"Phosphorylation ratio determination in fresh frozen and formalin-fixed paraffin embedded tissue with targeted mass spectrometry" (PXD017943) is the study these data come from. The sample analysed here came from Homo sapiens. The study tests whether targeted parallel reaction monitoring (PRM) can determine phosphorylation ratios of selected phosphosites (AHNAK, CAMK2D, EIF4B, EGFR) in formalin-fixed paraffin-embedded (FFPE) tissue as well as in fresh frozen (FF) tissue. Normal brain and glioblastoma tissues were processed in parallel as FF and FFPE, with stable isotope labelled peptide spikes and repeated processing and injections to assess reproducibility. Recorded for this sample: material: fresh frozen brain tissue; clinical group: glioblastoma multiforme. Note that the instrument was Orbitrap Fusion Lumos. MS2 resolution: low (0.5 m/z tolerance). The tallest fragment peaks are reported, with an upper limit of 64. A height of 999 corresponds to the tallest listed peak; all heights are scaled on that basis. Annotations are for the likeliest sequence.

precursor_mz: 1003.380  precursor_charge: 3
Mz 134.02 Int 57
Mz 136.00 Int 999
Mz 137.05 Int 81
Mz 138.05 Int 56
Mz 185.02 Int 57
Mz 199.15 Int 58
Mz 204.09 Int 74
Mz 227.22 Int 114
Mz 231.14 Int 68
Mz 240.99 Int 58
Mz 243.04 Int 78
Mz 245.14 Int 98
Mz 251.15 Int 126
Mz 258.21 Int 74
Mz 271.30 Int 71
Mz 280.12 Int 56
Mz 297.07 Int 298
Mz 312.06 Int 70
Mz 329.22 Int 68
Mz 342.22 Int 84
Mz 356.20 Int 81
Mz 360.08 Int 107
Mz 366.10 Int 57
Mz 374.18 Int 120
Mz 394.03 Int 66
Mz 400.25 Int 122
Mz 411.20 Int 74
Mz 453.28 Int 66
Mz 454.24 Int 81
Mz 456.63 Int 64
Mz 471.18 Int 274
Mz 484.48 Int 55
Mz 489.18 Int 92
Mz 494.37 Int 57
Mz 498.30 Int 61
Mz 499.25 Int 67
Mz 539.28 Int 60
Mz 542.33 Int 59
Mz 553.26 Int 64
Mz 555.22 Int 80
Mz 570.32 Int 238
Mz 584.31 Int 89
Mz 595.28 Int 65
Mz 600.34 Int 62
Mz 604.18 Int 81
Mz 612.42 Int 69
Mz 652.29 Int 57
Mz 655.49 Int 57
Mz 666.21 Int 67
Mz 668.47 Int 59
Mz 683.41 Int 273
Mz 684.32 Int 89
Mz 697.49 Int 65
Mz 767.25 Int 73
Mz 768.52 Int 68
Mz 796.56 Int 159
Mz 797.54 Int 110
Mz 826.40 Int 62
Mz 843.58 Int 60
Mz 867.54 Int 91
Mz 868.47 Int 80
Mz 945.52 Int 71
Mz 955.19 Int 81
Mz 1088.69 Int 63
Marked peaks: -
Candidate: not identified
Neutral mass: 3007.118 Da